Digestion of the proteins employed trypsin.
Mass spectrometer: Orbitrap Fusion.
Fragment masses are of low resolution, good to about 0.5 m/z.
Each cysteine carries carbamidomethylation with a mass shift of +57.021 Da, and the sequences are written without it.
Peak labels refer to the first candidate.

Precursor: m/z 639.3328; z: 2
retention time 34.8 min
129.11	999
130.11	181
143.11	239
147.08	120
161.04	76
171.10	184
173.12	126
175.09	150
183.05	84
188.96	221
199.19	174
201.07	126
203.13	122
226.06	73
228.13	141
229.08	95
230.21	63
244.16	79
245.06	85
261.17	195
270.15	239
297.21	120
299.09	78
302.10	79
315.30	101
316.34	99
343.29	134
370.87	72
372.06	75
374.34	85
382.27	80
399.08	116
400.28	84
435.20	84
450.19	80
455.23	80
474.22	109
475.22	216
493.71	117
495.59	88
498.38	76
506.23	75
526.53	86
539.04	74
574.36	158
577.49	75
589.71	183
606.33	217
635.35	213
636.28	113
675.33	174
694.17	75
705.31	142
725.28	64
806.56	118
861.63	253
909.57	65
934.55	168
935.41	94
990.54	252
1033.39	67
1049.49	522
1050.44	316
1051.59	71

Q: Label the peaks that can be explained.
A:
147.08	y1
261.17	y2
374.34	y3
475.22	y4
574.36	y5
675.33	y6
861.63	y8
990.54	y9
188.96	b2
129.11	y1-H2O
244.16	y2-NH3
171.10	b2-H2O
270.15	b3-H2O
399.08	b4-H2O
161.04	a2

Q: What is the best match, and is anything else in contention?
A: STVEDATVTLNK
Assignment confidence: near certain